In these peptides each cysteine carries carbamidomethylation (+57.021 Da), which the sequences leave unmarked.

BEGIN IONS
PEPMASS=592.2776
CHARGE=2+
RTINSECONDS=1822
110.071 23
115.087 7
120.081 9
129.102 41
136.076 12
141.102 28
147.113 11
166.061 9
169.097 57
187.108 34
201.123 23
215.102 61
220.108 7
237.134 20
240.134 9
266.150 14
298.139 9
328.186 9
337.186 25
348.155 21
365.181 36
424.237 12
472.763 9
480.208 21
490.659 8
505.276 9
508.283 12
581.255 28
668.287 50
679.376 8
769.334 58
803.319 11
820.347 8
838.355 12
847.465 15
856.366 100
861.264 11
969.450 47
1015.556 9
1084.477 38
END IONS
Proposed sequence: VDLSTSTDW[Dioxidation]K
P(correct): 90%
Molecular formula: C50H78N12O21; Error: +0.2 ppm; Explained intensity: 63%; Protein's organism: Homo sapiens
Fragment annotation:
856.366: y7
215.102: b2
769.334: y6
668.287: y5
969.450: y8
129.102: y1-H2O
1084.477: y9
365.181: y2
187.108: a2
581.255: y4
201.123: int. LS
480.208: y3
348.155: y2-NH3
838.355: y7-H2O
147.113: y1
328.186: b3

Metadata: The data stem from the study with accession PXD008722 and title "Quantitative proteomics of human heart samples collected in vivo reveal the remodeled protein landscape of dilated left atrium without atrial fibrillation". Sample species: Homo sapiens. Cleavage enzyme: trypsin. Measured on Q Exactive (HCD).